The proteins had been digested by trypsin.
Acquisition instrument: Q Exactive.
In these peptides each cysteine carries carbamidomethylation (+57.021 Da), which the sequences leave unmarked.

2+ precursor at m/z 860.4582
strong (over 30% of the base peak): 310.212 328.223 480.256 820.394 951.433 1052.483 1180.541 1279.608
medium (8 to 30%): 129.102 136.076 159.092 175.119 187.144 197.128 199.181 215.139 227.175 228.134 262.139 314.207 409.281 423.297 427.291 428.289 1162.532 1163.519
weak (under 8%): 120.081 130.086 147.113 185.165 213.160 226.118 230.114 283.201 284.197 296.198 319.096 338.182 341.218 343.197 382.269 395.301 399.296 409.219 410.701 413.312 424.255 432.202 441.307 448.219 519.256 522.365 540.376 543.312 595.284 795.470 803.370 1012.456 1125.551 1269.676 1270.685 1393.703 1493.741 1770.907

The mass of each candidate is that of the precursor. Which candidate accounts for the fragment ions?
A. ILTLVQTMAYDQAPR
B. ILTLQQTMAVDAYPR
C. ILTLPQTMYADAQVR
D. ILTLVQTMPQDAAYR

ILTLVQTMPQDAAYR (D). How many b and y ions does each candidate match? 12 for A, 6 for B, 6 for C and 16 for D.

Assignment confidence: near certain
Explained peaks: [(175.119, "y_1"), (338.182, "y_2"), (409.219, "y_3"), (480.256, "y_4"), (595.284, "y_5"), (820.394, "y_7"), (410.701, "y_7^2"), (951.433, "y_8"), (1052.483, "y_9"), (1180.541, "y_10"), (1279.608, "y_11"), (1493.741, "y_13"), (227.175, "b_2"), (328.223, "b_3"), (441.307, "b_4"), (540.376, "b_5"), (803.370, "y_7-NH3"), (1162.532, "y_10-H2O"), (1163.519, "y_10-NH3"), (310.212, "b_3-H2O"), (423.297, "b_4-H2O"), (522.365, "b_5-H2O"), (199.181, "a_2"), (413.312, "a_4"), (185.165, "int(LV-CO)"), (187.144, "int(LT-CO)"), (197.128, "int(LT-H2O)"), (213.160, "int(LV)"), (215.139, "int(LT)"), (226.118, "int(PQ)"), (228.134, "int(VQ)"), (230.114, "int(QT)"), (296.198, "int(TLV-H2O)"), (314.207, "int(TLV)"), (341.218, "int(LVQ)"), (427.291, "int(LTLV)"), (136.076, "immonium Y")]